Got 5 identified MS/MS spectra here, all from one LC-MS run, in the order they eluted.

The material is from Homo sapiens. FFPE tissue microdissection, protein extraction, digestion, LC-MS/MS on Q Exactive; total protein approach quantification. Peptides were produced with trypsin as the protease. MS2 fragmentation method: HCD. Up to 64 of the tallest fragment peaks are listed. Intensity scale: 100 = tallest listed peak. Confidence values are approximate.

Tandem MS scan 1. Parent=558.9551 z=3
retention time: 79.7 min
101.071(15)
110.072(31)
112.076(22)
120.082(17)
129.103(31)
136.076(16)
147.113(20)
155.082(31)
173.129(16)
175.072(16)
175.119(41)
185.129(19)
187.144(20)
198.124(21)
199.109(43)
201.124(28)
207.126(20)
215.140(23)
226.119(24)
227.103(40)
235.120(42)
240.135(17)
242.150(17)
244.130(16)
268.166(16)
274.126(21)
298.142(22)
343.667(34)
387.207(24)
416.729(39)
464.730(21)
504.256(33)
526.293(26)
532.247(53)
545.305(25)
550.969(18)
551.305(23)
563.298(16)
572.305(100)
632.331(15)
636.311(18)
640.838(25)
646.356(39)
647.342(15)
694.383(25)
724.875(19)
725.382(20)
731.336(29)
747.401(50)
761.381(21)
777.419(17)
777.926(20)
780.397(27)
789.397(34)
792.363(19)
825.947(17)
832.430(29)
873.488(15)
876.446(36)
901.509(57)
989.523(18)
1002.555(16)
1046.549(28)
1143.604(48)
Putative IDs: {"PEAPHPGLETTLQER": "firm, 99%"}
PTMs: none; Error: +3.7 ppm; Share of listed intensity explained: 58%
What each peak is: imm(Q) (101.071), imm(H) (110.072), int(PG) (155.082), y1 (175.119), int(TL-CO) (187.144), a2 (199.109), int(PH-CO) (207.126), int(TL) (215.140), b2 (227.103), int(PH) (235.120), int(LQ) (242.150), int(PGL) (268.166), b3 (298.142), b7++ (343.667), b9++ (464.730), a5 (504.256), b5 (532.247), y4 (545.305), y10-H2O++ (563.298), y10++ (572.305), y11++ (640.838), y5 (646.356), y13++ (724.875), y13++ M+1 (725.382), y6 (747.401), y14-H2O++ (780.397), y14++ (789.397), y7 (876.446), y8 (989.523), y9 (1046.549), y10 (1143.604)

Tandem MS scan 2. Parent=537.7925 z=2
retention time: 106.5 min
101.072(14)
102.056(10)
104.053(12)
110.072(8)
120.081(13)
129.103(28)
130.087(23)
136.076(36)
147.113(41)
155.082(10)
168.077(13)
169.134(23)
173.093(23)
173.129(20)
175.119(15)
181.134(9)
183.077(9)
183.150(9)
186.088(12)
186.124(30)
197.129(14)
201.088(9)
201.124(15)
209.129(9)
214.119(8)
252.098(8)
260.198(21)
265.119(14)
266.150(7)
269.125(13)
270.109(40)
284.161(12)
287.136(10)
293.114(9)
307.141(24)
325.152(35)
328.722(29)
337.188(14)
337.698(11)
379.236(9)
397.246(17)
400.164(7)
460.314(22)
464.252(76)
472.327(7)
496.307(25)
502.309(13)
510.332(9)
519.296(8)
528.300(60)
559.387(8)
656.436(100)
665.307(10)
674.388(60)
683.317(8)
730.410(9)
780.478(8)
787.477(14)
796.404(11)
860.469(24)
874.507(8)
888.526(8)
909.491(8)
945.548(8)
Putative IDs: {"QGTMPVSLLK at M+1": "good, 90%"}
PTMs: none; Share of listed intensity explained: 53%
What each peak is: a1 (101.072), imm(M) (104.053), y1-H2O (129.103), y1-NH3 (130.087), y1 (147.113), b2-H2O (168.077), int(PV-CO) (169.134), int(SL-CO) (173.129), b2 (186.088), int(PV) (197.129), int(SL) (201.124), y2 (260.198), int(PVS-H2O) (266.150), b3-H2O (269.125), b3-NH3 (270.109), int(PVS) (284.161), b3 (287.136), y6++ (328.722), int(PVSL) (397.246), b4-H2O (400.164), y4 (460.314), int(PVSLL) (510.332), prec-H2O++ (528.300), y5 (559.387), y6 (656.436), b7-H2O (683.317), y7 (787.477), b8-H2O (796.404), y8 (888.526), b9-H2O (909.491), y9 (945.548)

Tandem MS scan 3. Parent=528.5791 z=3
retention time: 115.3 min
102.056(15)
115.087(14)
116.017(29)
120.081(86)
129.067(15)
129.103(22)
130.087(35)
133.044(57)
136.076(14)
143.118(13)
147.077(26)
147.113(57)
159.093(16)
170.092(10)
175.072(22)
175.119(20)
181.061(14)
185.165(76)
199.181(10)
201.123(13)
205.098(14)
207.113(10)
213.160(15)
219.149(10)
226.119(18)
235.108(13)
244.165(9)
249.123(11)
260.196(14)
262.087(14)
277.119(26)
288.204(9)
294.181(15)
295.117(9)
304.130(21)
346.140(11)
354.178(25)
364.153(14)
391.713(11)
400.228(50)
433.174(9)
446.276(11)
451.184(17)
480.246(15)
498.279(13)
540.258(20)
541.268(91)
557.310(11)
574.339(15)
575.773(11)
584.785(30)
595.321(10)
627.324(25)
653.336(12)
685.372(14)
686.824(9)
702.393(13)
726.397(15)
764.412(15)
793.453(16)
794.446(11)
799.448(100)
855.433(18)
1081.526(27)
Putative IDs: {"SSFESSC[Carbamidomethyl]PQQWIK": "firm, 99%"}
PTMs: carbamidomethylation on C7; Error: +4.3 ppm; Share of listed intensity explained: 50%
What each peak is: imm(E) (102.056), imm(F) (120.081), y1-H2O (129.103), y1-NH3 (130.087), imm(C(cam)) (133.044), a2 (147.077), y1 (147.113), imm(W) (159.093), b2 (175.072), y2 (260.196), b3-H2O (304.130), int(SFE-H2O) (346.140), int(PQQ) (354.178), int(SFE) (364.153), y6-NH3++ (391.713), y6++ (400.228), b4-H2O (433.174), y3 (446.276), b4 (451.184), y7++ (480.246), int(PQQW) (540.258), y4-NH3 (557.310), y4 (574.339), y5-NH3 (685.372), y5 (702.393), y6 (799.448)

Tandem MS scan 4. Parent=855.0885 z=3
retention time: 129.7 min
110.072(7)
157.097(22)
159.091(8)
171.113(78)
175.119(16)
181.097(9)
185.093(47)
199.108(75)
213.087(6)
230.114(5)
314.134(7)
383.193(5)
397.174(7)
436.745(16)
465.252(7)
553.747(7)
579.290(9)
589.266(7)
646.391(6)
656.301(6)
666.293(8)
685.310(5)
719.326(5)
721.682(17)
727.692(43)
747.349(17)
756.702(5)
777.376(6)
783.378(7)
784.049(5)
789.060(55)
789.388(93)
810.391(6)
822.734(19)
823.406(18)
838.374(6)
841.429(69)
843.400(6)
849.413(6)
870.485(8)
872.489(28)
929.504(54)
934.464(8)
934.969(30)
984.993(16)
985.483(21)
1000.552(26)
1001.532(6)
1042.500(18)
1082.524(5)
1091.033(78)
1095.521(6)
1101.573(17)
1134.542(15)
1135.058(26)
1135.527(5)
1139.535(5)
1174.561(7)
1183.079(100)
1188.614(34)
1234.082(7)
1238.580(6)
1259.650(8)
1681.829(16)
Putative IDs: {"PTPSPDTWPTSHASTAGPESSLALR": "firm, 99%"}
PTMs: none; Error: +3.4 ppm; Share of listed intensity explained: 65%
What each peak is: imm(H) (110.072), int(PS-CO) (157.097), imm(W) (159.091), a2 (171.113), y1 (175.119), b2-H2O (181.097), int(PS) (185.093), b2 (199.108), int(PD) (213.087), int(TAG) (230.114), int(PDT) (314.134), b4 (383.193), int(PSPD) (397.174), y8++ (436.745), y9++ (465.252), y6 (646.391), y22+++ (756.702), y24+++ (822.734), y17++ (841.429), prec-NH3+++ (849.413), y8 (872.489), y9 (929.504), y18++ (934.464), y19++ (984.993), y10 (1000.552), y20++ (1042.500), y21-NH3++ (1082.524), y21++ (1091.033), y11 (1101.573), y22++ (1134.542), y23-NH3++ (1174.561), y23++ (1183.079), y12 (1188.614), y13 (1259.650), y17 (1681.829)

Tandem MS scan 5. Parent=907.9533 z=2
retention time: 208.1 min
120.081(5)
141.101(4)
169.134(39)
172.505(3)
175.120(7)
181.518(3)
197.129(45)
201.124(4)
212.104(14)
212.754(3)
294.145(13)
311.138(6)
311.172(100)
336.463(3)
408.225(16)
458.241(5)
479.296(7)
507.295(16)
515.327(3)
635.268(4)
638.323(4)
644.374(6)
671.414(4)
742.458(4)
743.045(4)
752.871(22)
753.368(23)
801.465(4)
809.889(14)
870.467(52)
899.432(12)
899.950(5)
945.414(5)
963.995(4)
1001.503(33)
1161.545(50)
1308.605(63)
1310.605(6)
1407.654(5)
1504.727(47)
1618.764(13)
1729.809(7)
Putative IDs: {"PVNPVFC[Carbamidomethyl]MPEEVLQR": "firm, 99%"}
PTMs: carbamidomethylation on C7; Error: +3.6 ppm; Share of listed intensity explained: 90%
What each peak is: imm(F) (120.081), a2 (169.134), y1 (175.120), b2 (197.129), int(NP) (212.104), b3-NH3 (294.145), b3 (311.172), b4 (408.225), int(NPVF) (458.241), a5 (479.296), b5 (507.295), y4 (515.327), int(PVFC[Carbamidomethyl]M) (635.268), y5 (644.374), y12++ (752.871), y12++ M+1 (753.368), y13++ (809.889), y7 (870.467), prec-NH3++ (899.432), b8 (945.414), y8 (1001.503), y9 (1161.545), y10 (1308.605), y11 (1407.654), y12 (1504.727), y13 (1618.764)